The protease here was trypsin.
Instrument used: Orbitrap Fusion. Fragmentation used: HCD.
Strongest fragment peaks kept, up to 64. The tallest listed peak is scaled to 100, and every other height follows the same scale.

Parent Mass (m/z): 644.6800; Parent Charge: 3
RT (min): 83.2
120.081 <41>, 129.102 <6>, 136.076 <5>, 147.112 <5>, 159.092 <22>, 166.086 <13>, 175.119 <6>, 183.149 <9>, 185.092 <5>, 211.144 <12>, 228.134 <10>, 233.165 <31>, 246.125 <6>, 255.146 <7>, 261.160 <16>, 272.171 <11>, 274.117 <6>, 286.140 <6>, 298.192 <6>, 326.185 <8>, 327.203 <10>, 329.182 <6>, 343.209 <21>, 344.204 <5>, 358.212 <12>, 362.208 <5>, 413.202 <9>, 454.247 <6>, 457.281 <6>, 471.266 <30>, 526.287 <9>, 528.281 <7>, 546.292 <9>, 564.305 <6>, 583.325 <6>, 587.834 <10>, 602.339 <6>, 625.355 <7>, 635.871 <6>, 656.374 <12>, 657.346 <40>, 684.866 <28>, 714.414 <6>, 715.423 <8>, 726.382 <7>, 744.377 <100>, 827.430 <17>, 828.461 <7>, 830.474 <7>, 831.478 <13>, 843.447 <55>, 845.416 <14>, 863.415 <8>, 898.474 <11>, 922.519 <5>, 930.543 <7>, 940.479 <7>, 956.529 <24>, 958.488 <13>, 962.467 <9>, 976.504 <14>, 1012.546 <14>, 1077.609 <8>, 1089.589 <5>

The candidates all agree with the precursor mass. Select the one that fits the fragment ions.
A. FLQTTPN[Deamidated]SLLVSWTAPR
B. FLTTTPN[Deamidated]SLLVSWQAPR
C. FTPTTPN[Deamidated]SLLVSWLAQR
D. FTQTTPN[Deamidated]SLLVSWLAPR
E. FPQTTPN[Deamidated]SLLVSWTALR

The answer is B, FLTTTPN[Deamidated]SLLVSWQAPR.

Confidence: 95%
Fragment matches: 120.081 immonium F, 159.092 immonium W, 175.119 y1, 233.165 a2, 246.125 internal SW-CO, 255.146 y2-NH3, 261.160 b2, 272.171 y2, 274.117 internal SW, 326.185 y3-NH3, 329.182 y5^2+, 343.209 y3, 362.208 b3, 413.202 internal PN[Deamidated]SL, 454.247 y4-NH3, 471.266 y4, 526.287 internal PN[Deamidated]SLL, 546.292 b5-H2O, 564.305 b5, 625.355 internal PN[Deamidated]SLLV, 657.346 y5, 684.866 y12^2+, 744.377 y6, 827.430 y15-H2O^2+, 843.447 y7, 845.416 b8-H2O, 863.415 b8, 956.529 y8, 958.488 b9-H2O, 976.504 b9, 1089.589 b10